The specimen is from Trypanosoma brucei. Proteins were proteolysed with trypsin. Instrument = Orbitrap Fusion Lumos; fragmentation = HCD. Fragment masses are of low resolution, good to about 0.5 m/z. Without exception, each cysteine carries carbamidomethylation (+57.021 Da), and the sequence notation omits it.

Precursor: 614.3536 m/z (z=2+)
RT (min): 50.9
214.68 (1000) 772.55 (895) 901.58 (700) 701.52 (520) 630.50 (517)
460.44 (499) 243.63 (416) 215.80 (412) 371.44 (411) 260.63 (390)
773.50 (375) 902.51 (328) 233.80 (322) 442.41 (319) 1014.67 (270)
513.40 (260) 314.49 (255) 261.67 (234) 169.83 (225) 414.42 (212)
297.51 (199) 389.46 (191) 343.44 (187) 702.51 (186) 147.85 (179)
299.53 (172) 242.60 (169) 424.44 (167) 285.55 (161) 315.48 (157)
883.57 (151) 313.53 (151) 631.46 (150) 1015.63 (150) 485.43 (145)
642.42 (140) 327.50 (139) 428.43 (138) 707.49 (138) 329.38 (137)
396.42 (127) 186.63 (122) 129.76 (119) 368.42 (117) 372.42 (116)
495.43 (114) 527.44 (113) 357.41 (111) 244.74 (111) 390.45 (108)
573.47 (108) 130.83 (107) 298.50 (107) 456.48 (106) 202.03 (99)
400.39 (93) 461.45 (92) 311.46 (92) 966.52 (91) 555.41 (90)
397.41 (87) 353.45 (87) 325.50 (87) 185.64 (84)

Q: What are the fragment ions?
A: y3 (389.46); y4 (460.44); y5 (573.47); y6 (630.50); y7 (701.52); y8 (772.55); y9 (901.58); y10 (1014.67); b5 (456.48); b6 (527.44); y5-H2O (555.41); y9-H2O (883.57); a5 (428.43); y4-H2O or y9-H2O++ (442.41); y4 13C (461.45); y6 13C (631.46); y7 13C (702.51); y8 13C (773.50); y9 13C (902.51); y10 13C (1015.63)

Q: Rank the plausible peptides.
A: GGVLEAAGIAEIK [very strong]

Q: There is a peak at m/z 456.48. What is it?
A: At m/z 456.48 the ion is b5, which denotes the first 5 residues (GGVLE), charge 1+.

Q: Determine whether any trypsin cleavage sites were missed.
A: There are none.